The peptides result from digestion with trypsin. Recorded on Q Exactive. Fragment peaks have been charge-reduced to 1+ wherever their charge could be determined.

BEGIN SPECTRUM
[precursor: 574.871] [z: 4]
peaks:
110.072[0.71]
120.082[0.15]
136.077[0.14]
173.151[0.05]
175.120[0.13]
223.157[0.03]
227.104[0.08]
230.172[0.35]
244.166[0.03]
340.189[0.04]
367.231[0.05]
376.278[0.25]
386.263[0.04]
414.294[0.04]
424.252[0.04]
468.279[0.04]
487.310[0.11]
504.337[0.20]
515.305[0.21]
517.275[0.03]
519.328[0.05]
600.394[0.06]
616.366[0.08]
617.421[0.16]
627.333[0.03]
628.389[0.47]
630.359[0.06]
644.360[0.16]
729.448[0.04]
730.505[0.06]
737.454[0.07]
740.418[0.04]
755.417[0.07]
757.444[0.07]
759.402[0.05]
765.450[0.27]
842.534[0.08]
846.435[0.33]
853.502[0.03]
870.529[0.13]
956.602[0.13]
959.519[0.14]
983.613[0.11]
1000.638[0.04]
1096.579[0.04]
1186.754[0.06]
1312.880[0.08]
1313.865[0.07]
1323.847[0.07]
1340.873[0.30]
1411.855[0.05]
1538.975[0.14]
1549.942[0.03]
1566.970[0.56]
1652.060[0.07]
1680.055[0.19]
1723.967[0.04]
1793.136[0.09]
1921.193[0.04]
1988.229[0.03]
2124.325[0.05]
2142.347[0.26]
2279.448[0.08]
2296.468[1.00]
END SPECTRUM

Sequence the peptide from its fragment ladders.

Converting the precursor at m/z 574.871 (4+) to neutral mass gives 2295.455 Da.

Start at 19.018 (water plus a proton) and follow the y series from the C-terminus:
y1 376.278: +357.260 = K(+229.16)
y2 504.337: +128.059 = Q
y3 617.421: +113.084 = L/I
y4 730.505: +113.084 = L/I
y6 956.602: +226.097 = a gap consistent with E + P
y7 1313.865: +357.263 = K(+229.16)
Subtract the last y ion from the whole peptide (MH+): 982.60 = an open gap

Series: b; read from: N-terminus; start: a proton (1.007):
b ion 644.360: +643.353 = an open gap
b ion 757.444: +113.084 = L/I
b ion 870.529: +113.085 = L/I
b ion 983.613: +113.084 = L/I
b ion 1340.873: +357.260 = K(+229.16)
b ion 1566.970: +226.097 = a gap consistent with E + P
b ion 1680.055: +113.085 = L/I
b ion 1793.136: +113.081 = L/I
b ion 1921.193: +128.057 = Q
How far from the last b ion to MH+ minus water? 357.26 = K(+229.16)

Combined: (643.353 Da)LLLK[TMT6plex](226.097 Da)LLQK[TMT6plex]. These steps give only the mass of each gap. Read L as L or I.

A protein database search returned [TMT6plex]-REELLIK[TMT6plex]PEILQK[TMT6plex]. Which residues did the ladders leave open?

643.353 = [TMT6plex]-REE (calculated 643.349)
226.097 = PE (calculated 226.095)
Peptide mass: 2295.450 Da (calculated).

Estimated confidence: confident
Peak identities:
230.172 tag ion
340.189 int(PEI)
376.278 y1
504.337 y2
600.394 y3-NH3
616.366 a3
617.421 y3
627.333 b3-NH3
644.360 b3
729.448 a4
730.505 y4
740.418 b4-NH3
757.444 b4
842.534 a5
853.502 b5-NH3
870.529 b5
956.602 y6
983.613 b6
1312.880 a7
1313.865 y7
1323.847 b7-NH3
1340.873 b7
1538.975 a9
1549.942 b9-NH3
1566.970 b9
1652.060 a10
1680.055 b10
1793.136 b11
1921.193 b12
2296.468 prec